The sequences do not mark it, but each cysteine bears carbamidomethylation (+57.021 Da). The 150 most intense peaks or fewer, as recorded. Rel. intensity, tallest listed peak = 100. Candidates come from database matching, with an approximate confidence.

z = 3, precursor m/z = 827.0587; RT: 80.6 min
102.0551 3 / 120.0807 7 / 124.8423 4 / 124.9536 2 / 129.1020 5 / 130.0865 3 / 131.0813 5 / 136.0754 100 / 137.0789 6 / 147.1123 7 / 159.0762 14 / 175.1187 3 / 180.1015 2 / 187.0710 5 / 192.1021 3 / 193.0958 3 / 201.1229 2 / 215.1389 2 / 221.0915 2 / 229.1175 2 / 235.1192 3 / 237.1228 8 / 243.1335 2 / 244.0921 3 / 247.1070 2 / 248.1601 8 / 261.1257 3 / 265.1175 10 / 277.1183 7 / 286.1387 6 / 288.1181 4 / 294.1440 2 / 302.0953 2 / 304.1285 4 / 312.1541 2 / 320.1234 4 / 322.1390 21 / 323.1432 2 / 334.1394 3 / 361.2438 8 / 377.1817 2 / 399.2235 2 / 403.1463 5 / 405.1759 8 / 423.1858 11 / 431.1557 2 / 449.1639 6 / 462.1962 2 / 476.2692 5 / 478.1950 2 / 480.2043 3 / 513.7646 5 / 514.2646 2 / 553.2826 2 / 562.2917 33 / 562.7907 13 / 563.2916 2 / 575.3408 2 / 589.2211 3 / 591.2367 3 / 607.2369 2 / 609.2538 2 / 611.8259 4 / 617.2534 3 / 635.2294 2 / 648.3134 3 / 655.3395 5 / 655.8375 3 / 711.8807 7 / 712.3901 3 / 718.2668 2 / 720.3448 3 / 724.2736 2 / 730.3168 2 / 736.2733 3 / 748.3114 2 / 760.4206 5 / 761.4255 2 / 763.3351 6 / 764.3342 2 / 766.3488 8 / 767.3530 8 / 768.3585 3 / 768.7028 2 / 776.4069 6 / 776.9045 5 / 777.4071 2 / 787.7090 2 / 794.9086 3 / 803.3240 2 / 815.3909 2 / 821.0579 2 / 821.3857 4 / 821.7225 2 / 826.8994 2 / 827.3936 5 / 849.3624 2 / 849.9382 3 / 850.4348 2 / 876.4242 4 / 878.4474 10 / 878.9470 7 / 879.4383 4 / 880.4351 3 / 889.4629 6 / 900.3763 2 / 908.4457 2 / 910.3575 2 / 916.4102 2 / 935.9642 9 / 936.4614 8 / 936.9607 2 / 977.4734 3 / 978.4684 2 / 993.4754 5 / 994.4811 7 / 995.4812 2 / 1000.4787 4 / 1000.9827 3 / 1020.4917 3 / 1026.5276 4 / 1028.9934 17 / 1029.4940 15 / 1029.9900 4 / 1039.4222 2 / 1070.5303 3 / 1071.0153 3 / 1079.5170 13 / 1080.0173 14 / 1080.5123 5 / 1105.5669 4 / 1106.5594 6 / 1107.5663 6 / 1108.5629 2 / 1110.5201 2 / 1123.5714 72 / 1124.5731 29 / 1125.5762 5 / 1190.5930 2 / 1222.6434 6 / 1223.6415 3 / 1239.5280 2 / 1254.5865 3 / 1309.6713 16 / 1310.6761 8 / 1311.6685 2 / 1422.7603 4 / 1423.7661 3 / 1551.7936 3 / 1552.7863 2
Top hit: TGYTGEDGFEISVPHENAVDLTK (confident)
Formula: C108H163N27O40 | Explained intensity: 84% | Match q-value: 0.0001 | From protein: Aminomethyltransferase, mitochondrial (AXG93_1474s1190, A0A176WBQ4) | Neutral mass: 2478.154 Da
Fragment matches: imm. E = 102.06, imm. F = 120.08, y1-H2O = 129.10, y1-NH3 = 130.09, a2 = 131.08, imm. Y = 136.08, imm. Y iso1 = 137.08, y1 = 147.11, b2 = 159.08, int GE = 187.07, int GY-CO = 193.10, int IS = 201.12, int LT = 215.14, int GY = 221.09, int DL = 229.12, int PH = 235.12, int YT-CO = 237.12, int EI = 243.13, int EN = 244.09, int YT-H2O = 247.11, y2 = 248.16, int YT = 265.12, int FE = 277.12, int AVD = 286.14, int TGE = 288.12, a3 = 294.14, int GED = 302.10, b3-H2O = 304.13, int DGF = 320.12, b3 = 322.14, b3 iso1 = 323.14, int GFE = 334.14, y3 = 361.24, int AVDL = 399.22, int TGED = 403.15, b4-H2O = 405.18, b4 = 423.19, int EDGF = 449.16, b5-H2O = 462.20, y4 = 476.27, b5 = 480.20, y9(2+) = 513.76, y9(2+) iso1 = 514.26, y10-H2O(2+) = 553.28, y10(2+) = 562.29, y10(2+) iso1 = 562.79, y10(2+) iso2 = 563.29, y5 = 575.34, b6-H2O = 591.24, b6 = 609.25, y11(2+) = 611.83, int PHENAV = 648.31, y12(2+) = 655.34, y12(2+) iso1 = 655.84, y13(2+) = 711.88, b7 = 724.27, y7 = 760.42, y7 iso1 = 761.43, y14(2+) = 776.41, y14(2+) iso1 = 776.90, y14(2+) iso2 = 777.41, precursor-H2O(3+) = 821.06, precursor-NH3(3+) = 821.39, precursor-NH3(3+) iso1 = 821.72, y15(2+) = 849.94, y15(2+) iso1 = 850.43, y16(2+) = 878.45, y16(2+) iso1 = 878.95, y8 = 889.46, b9-H2O = 910.36, y17(2+) = 935.96, y17(2+) iso1 = 936.46, y17(2+) iso2 = 936.96, y18(2+) = 1000.48, y18(2+) iso1 = 1000.98, y19-NH3(2+) = 1020.49, y9 = 1026.53, y19(2+) = 1028.99, y19(2+) iso1 = 1029.49, y19(2+) iso2 = 1029.99, y20-NH3(2+) = 1071.02, y20(2+) = 1079.52, y20(2+) iso1 = 1080.02, y20(2+) iso2 = 1080.51, y10-H2O = 1105.57, y10-NH3 = 1106.56, y10-NH3 iso1 = 1107.57, y10-NH3 iso2 = 1108.56, y10 = 1123.57, y10 iso1 = 1124.57, y10 iso2 = 1125.58, y11 = 1222.64, y11 iso1 = 1223.64, b12-H2O = 1239.53, y12 = 1309.67, y12 iso1 = 1310.68, y12 iso2 = 1311.67, y13 = 1422.76, y13 iso1 = 1423.77, y14 = 1551.79, y14 iso1 = 1552.79

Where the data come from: The sample under study is from Marchantia polymorpha. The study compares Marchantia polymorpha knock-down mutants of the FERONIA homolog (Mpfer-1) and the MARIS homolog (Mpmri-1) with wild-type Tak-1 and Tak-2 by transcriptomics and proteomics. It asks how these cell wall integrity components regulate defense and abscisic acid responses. Enzyme: trypsin. Fragment spectra were generated by HCD and measured on Q Exactive Plus.